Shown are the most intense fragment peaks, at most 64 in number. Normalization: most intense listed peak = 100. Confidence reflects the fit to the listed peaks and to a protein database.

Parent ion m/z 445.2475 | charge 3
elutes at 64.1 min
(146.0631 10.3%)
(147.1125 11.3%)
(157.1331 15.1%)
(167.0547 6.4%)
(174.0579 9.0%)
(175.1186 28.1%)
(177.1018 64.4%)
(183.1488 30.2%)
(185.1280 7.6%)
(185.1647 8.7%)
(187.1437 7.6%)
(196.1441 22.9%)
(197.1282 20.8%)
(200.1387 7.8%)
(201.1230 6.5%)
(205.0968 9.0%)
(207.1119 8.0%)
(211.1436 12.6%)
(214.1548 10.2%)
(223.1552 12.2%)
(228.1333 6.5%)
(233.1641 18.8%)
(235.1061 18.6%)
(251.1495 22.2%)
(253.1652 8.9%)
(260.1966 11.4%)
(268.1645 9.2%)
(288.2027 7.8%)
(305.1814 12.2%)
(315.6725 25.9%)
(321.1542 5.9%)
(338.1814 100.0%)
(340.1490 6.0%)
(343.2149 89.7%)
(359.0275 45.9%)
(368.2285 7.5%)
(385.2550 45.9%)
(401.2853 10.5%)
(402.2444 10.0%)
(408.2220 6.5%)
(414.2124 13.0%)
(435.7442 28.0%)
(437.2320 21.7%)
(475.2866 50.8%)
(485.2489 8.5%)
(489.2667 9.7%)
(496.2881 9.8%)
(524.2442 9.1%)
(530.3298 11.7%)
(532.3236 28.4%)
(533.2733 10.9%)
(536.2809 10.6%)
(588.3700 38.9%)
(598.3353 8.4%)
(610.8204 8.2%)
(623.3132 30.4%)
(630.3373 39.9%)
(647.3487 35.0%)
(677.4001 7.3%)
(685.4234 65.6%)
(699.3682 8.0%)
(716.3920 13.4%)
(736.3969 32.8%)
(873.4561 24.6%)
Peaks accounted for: {"175.1186": "y1 +R", "338.1814": "y2 +Y", "524.2442": "y4 +AD", "623.3132": "y5 +V", "736.3969": "y6 +L", "873.4561": "y7 +H", "437.2320": "y7^2", "610.8204": "y10^2 +AYI", "185.1280": "b2 +IA", "598.3353": "b5 +YIH", "321.1542": "y2-17", "157.1331": "a2", "414.2124": "internal-YIH", "485.2489": "internal-AYIH"}
Call: IAYIHLVADYR
P(correct): 99%
Molecular formula: C63H96N16O16
Monoisotopic mass: 1332.7190 Da
Bonds covered: 8 of 10
Protein match: Ubiquitin-protein ligase E3C (UBE3C, Q15386)
Position in protein: 917-927
Observed mass: 1332.721 Da
Residues the ladder does not order: Y3-I4, A8-D9
Likely also present: GFPLGLSAK (2+, m/z 445.26): y1 147.1125, b2 205.0968, y3 305.1814, y5 475.2866, y6 588.3700, y7 685.4234

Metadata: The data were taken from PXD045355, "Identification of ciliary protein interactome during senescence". The sample analysed here came from Homo sapiens. The study asks how the ciliary protein FBF1 moves from the ciliary base to the nucleus during senescence in stressed renal epithelial cells. BirA-based proximity labelling with FBF1 as bait (compared with BirA alone) was done in unirradiated cells and 10 days after ionizing radiation. APEX2 proximity labelling with CENEXIN1 (ODF2) as bait (compared with APEX2 alone) identified further interactors. Recorded for this sample: strain: RPTEC/TERT1; material: renal proximal tubular epithelial cells; genotype: APEX2 only; extract: streptavidin enrichment of biotinylated proteins. The peptides result from digestion with trypsin. Instrument used: Q Exactive.